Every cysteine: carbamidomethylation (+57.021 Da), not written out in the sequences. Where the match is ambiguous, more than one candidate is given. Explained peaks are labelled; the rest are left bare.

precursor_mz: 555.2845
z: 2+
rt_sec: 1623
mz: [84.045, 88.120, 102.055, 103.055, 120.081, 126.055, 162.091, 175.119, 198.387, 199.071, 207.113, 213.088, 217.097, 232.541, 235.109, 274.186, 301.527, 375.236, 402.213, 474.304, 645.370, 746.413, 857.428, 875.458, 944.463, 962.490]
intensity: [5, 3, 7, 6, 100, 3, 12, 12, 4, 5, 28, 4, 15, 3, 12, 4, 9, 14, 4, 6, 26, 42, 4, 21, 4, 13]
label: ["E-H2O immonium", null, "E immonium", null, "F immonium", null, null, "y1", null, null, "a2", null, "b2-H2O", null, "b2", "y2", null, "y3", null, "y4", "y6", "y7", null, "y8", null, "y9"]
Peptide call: FSETGNVTVR - very high
Elemental formula: C47H76N14O17
Bond coverage: 8 of 9
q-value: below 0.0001
Observed mass: 1108.554 Da

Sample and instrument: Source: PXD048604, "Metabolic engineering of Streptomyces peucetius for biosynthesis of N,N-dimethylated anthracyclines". organism=Streptomyces peucetius subsp. caesius. Cleaved with trypsin. Fragmentation: HCD; instrument: Q Exactive HF.